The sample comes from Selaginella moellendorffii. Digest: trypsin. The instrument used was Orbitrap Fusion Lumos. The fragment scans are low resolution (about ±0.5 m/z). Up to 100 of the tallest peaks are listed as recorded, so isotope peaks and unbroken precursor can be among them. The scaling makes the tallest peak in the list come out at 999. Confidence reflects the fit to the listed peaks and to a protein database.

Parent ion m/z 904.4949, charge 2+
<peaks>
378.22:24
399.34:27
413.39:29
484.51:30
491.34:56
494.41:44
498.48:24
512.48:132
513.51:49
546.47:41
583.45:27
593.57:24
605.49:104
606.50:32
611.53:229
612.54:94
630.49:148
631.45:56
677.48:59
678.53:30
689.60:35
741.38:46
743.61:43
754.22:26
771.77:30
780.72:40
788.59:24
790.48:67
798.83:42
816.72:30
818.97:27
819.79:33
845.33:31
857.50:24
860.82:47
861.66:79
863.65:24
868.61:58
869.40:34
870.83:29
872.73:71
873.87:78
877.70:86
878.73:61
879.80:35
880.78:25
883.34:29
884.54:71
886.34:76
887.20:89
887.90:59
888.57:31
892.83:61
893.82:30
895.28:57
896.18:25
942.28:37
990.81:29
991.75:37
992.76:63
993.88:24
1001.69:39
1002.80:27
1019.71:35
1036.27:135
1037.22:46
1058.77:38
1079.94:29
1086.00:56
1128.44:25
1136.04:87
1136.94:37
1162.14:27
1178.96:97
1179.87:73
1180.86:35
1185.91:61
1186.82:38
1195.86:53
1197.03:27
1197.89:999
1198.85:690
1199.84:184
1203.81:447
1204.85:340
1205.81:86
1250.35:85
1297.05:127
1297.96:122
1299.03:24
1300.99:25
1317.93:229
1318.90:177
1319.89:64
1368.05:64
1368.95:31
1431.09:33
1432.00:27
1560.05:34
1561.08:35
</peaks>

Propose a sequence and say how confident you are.
EVVLAVPVEELPQSGNK (99%)

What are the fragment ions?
{"413.39": "a4", "484.51": "a5", "494.41": "b5-H2O", "512.48": "b5", "513.51": "b5 13C", "593.57": "b6-H2O", "611.53": "b6", "612.54": "b6 13C", "630.49": "y6", "631.45": "y6 13C", "743.61": "y7", "872.73": "y8", "1001.69": "y9", "1002.80": "y9 13C", "1178.96": "b11", "1197.89": "y11", "1198.85": "y11 13C", "1297.05": "y12", "1297.96": "y12 13C", "1368.05": "y13", "1368.95": "y13 13C"}